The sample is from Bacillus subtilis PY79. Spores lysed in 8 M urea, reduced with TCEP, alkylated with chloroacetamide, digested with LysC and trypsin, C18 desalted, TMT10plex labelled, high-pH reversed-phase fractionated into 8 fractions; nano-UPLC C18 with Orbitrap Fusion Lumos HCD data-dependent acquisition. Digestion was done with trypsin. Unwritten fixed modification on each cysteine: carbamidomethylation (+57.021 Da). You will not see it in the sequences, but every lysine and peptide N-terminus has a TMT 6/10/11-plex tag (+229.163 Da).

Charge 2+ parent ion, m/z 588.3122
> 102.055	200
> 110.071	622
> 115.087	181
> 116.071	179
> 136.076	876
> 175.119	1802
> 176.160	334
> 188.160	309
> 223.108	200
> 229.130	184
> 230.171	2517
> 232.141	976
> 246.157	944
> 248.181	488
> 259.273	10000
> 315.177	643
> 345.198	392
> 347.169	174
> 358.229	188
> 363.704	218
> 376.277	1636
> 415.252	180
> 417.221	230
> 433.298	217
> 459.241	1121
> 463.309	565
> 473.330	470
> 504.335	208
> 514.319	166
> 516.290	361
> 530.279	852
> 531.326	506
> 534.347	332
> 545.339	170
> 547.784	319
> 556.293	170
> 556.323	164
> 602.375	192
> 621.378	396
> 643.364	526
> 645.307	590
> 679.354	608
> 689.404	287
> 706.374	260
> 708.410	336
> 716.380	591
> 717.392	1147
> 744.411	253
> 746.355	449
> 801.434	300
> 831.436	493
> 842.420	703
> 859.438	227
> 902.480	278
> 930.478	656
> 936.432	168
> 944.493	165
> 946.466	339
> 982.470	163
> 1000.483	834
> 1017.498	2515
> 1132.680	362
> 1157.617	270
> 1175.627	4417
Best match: DNADTLAAR
Confidence: 90%
Error: -4.0 ppm | Share of listed intensity explained: 37% | Measured neutral mass: 1174.610 Da | Residues the ladder does not order: none
Peak labels:
y1 175.119
y2 246.157
y5 531.326
y7 717.392
y8 831.436
b1 345.198
b2 459.241
b3 530.279
b4 645.307
b5 746.355
b6 859.438
b7 930.478
y2-NH3 229.130
b6-NH3 842.420
a7 902.480
p 1175.627
intact tag 230.171